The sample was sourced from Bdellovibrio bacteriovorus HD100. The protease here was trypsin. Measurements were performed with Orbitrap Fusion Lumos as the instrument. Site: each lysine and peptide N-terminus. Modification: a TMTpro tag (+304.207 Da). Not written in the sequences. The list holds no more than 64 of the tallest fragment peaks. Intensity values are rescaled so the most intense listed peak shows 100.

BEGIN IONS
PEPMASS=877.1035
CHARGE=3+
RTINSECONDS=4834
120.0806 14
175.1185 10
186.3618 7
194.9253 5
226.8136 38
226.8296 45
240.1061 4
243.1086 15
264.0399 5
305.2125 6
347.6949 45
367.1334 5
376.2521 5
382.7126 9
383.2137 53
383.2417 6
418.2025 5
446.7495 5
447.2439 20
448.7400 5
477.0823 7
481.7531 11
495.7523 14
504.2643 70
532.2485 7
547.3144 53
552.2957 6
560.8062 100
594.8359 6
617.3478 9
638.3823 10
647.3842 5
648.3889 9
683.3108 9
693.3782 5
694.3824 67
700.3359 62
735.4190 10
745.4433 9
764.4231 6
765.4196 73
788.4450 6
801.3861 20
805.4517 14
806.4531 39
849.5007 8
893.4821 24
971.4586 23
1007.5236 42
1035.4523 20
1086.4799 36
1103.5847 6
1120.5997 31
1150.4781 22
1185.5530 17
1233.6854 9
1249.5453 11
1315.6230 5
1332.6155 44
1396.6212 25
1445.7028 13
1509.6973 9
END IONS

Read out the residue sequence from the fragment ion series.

The precursor has m/z 877.1035 and charge 3+, which gives a neutral mass of 2628.289 Da.

Take water plus a proton (19.018) as the start and read the y series from the C-terminus:
y1 175.1185: +156.1007 = R
y3 418.2025: +243.0840 = possibly D + Q, or E + N, or G + W
y4 532.2485: +114.0460 = N
y6 700.3359: +168.0874 = possibly A + P
y7 801.3861: +101.0502 = T
y9 1035.4523: +234.0662 = possibly C + M, or M(+15.99) + S
y10 1150.4781: +115.0258 = D
y11 1249.5453: +99.0672 = V
y12 1396.6212: +147.0759 = F
y13 1509.6973: +113.0761 = L/I
Remainder from the last y ion to MH+: 1119.60 = an unread stretch

b series, N-terminal residue first, counted from a proton (1.007):
b1 376.2521: +375.2448 = A with the terminal +304.21
b3 547.3144: +171.0623 = possibly G + N
b4 694.3824: +147.0680 = F
b5 765.4196: +71.0372 = A
b6 893.4821: +128.0625 = Q
b7 1007.5236: +114.0415 = N
b8 1120.5997: +113.0761 = L/I
b9 1233.6854: +113.0857 = L/I

So far the sequence reads A{171.0623}FAQNLLFVD{234.0662}T{168.0874}N{243.0840}R, with masses in place of the unread parts. I and L are not distinguished.

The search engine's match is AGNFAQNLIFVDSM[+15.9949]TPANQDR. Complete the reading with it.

GN weighs 171.064, for the gap of 171.0623.
SM[+15.9949] weighs 234.067, for the gap of 234.0662.
PA weighs 168.090, for the gap of 168.0874.
QD weighs 243.086, for the gap of 243.0840.
The peptide's calculated mass is 2628.293 Da.

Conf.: 99%
Matched peaks:
  765.4196 b5
  694.3824 b4
  700.3359 y6
  547.3144 b3
  1332.6155 y12-CH4SO
  1007.5236 b7
  1086.4799 y10-CH4SO
  1120.5997 b8
  1396.6212 y12
  893.4821 b6
  971.4586 y9-CH4SO
  1150.4781 y10
  1035.4523 y9
  801.3861 y7
  1185.5530 y11-CH4SO
  243.1086 int QN
  120.0806 F immonium
  1445.7028 y13-CH4SO
  1249.5453 y11
  175.1185 y1
  683.3108 y6-NH3
  1233.6854 b9
  1509.6973 y13
  532.2485 y4
  305.2125 cleaved tag
  1103.5847 b8-NH3
  376.2521 b1
  418.2025 y3